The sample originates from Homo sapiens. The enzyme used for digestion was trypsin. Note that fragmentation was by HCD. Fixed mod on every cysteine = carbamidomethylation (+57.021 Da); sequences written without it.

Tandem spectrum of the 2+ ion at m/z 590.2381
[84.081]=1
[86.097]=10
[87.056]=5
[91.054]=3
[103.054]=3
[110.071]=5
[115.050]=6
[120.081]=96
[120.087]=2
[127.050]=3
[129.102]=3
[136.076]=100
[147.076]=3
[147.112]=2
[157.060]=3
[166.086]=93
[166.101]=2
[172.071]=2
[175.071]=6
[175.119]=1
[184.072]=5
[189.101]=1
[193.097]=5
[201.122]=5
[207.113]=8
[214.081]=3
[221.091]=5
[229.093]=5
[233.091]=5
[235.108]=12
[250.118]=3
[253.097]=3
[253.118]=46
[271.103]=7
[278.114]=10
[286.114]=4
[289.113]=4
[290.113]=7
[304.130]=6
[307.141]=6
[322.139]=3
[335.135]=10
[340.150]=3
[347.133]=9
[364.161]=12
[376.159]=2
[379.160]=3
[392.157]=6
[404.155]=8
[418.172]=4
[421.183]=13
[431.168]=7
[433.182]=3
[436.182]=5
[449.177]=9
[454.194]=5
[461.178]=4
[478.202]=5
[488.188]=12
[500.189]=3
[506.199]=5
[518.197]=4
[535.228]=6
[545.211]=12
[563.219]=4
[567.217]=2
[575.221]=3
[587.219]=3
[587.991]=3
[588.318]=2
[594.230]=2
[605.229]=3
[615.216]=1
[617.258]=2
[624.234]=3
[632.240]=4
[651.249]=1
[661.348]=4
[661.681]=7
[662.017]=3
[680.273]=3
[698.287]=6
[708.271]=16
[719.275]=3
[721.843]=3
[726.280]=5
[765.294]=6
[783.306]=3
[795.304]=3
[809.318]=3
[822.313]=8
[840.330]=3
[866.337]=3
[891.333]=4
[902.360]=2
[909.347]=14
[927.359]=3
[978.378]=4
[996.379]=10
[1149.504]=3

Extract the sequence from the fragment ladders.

The precursor's neutral mass is 1178.462 Da, given m/z 590.2381 and charge 2+.

From the C-terminus, the y series, with water plus one proton (19.018) as its origin:
y1 166.086: +147.068 = F
y2 253.118: +87.032 = S
y3 340.150: +87.032 = S
y? 454.194: +114.044 = tentatively N, or G + G
y? 617.258: +163.064 = Y
y? 902.360: +285.102 = a stretch that the mass alone does not identify
Delta (MH+ - last y): 277.11 = a gap that fits N + Y (order open)

Series: b; read from: N-terminus; start: a proton (1.007):
b? 115.050: +114.043 = tentatively N, or G + G
b? 278.114: +163.064 = Y
b? 335.135: +57.021 = G
b? 392.157: +57.022 = G
b? 449.177: +57.020 = G
b? 506.199: +57.022 = G
b? 563.219: +57.020 = G
b? 726.280: +163.061 = Y
b? 783.306: +57.026 = G
b? 840.330: +57.024 = G
b? 927.359: +87.029 = S
Taking water and the last b ion from MH+ leaves 234.10 = a gap that fits A + Y, or F + S, or H + P (order open)

The steps fix [gap 114.043]YGGGGGYGGSSF, where a mass stands for residues that they leave open.

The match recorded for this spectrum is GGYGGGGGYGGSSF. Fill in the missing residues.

GG weighs 114.043, for the gap of 114.043.
The peptide's calculated mass is 1178.463 Da.

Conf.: near certain, 99%
Fragment annotation:
ion	m/z
y1	166.086
y2	253.118
y3	340.150
y5	454.194
y6	617.258
y11	902.360
b2	115.050
b3	278.114
b4	335.135
b5	392.157
b6	449.177
b7	506.199
b8	563.219
b9	726.280
b10	783.306
b11	840.330
b12	927.359
y2-H2O	235.108
y3-H2O	322.139
y4-H2O	379.160
y5-H2O	436.182
b6-H2O	431.168
b7-H2O	488.188
b8-H2O	545.211
b9-H2O	708.271
b10-H2O	765.294
b11-H2O	822.313
b12-H2O	909.347
b13-H2O	996.379
a2	87.056
a3	250.118
a4	307.141
a5	364.161
a6	421.183
a7	478.202
a8	535.228
a9	698.287
internal-SS-CO	147.076
internal-SS-H2O	157.060
internal-GGG	172.071
internal-SS	175.071
internal-GY-CO	193.097
internal-GY	221.091
internal-GGGG	229.093
internal-GGSS	289.113
imm. F	120.081
imm. Y	136.076